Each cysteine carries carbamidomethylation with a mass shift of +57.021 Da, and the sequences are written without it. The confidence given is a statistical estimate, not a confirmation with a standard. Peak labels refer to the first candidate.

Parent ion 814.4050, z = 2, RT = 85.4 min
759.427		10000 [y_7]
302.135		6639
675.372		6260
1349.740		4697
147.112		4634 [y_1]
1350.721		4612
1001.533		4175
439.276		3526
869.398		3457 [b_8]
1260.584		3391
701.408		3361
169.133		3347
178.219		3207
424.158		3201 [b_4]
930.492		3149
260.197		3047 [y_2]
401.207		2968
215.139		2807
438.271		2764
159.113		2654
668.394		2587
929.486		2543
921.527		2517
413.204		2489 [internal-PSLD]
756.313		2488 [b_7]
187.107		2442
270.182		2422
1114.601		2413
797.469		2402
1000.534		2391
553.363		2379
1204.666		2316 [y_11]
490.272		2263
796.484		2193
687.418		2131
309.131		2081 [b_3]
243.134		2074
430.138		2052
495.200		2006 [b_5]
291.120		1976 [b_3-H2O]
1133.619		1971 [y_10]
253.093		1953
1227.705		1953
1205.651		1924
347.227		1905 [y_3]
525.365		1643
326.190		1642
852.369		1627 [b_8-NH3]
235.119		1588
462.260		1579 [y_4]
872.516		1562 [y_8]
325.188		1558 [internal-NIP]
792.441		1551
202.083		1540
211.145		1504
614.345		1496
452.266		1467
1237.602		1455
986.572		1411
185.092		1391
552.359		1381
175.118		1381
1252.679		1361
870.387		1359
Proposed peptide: GNHDAFNIPSLDSIK
Posterior probability: 99%
Chemical formula: C71H110N20O24
Mass error: -2.9 ppm
Matched intensity: 29%
Backbone bonds with an ion: 9 of 14
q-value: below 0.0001
From protein: Transmembrane protein 62 (TMEM62, Q0P6H9)
Protein positions: 141-155
Organism: Homo sapiens
Order not fixed by the main ion series: G1-H3, F6-N7, P9-L11

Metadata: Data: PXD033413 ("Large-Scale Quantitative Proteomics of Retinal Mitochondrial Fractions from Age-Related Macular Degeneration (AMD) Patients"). The sample was taken from Homo sapiens. Protein digestion was performed with trypsin. The measurements were made on Orbitrap Fusion Lumos.